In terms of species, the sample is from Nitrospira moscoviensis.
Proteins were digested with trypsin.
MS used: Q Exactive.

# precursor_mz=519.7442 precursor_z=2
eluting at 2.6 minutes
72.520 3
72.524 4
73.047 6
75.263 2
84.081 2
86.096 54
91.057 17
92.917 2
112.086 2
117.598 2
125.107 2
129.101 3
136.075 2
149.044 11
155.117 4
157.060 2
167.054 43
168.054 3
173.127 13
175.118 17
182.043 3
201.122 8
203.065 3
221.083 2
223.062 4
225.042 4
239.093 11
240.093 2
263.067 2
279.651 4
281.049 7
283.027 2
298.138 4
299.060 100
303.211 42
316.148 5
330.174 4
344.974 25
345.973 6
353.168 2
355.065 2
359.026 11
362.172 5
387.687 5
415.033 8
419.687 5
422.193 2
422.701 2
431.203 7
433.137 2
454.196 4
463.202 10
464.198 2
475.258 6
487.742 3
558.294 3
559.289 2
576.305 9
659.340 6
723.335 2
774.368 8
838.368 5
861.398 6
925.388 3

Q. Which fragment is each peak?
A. immonium L/I (86.096); y2 (303.211); y1 (175.118); a2 (173.127); y8^2 (463.202); y5 (576.305); y7-CH4SO (774.368); b2 (201.122); y8-CH4SO^2 (431.203); y8-CH4SO (861.398); y4 (475.258); y6-CH4SO (659.340); y7 (838.368); y6^2 (362.172); y7^2 (419.687); y7-CH4SO^2 (387.687); b3 (316.148); y8-H2O^2 (454.196); y6-CH4SO^2 (330.174); y5-H2O^2 (279.651); b3-H2O (298.138); parent-CH4SO^2 (487.742); y8 (925.388); y5-H2O (558.294); y6-H2O^2 (353.168); immonium K-NH3 (84.081); immonium R-NH3 (112.086); y6 (723.335)

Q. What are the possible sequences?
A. LSDM[+15.9949]TGDKR, very high, 99%

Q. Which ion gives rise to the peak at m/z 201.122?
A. The m/z 201.122 peak is b2, meaning the first 2 residues (LS), charge 1+.

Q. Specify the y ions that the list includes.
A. y1, y2, y4, y5, y6, y7 and y8.

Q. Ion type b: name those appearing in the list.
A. b2 and b3.